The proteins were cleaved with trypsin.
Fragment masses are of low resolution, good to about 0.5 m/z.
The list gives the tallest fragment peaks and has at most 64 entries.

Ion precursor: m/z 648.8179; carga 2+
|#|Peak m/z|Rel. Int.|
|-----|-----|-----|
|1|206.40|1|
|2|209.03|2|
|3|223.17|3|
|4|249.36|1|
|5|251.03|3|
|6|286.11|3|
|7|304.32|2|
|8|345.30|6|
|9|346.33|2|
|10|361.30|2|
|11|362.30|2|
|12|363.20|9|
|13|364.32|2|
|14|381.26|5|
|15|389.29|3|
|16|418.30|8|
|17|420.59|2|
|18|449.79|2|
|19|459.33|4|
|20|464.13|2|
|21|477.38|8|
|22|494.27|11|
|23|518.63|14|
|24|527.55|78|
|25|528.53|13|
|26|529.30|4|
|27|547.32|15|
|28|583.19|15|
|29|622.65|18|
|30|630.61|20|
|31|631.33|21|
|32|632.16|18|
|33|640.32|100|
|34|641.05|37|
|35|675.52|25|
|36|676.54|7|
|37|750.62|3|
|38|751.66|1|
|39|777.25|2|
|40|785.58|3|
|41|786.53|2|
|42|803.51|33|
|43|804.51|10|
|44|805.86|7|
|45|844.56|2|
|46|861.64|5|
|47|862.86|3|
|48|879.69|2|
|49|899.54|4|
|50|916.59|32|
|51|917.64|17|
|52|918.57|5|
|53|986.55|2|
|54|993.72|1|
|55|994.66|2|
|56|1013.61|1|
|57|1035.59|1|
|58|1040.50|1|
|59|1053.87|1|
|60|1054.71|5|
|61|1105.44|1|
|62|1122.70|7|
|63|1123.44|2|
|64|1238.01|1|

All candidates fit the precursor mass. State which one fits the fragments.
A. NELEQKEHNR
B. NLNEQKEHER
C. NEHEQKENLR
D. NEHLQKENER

It's D: NEHLQKENER. Matching b and y ions: 3 for A, 4 for B, 5 for C and 15 for D.

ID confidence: near certain, 99%
Marked peaks: y8++ 527.55 | y6 803.51 | y7 916.59 | y5 675.52 | y7 13C 917.64 | y4 547.32 | y8-H2O++ 518.63 | b4 494.27 | y6 13C 804.51 | b3-H2O 363.20 | y3 418.30 | b4-NH3 477.38 | b9 1122.70 | y5 13C 676.54 | b3 381.26 | b7-H2O 861.64 | y7-NH3 899.54 | y6-H2O 785.58 | b6 750.62 | y7-H2O++ 449.79 | y2 304.32 | y8-H2O 1035.59 | b6 13C 751.66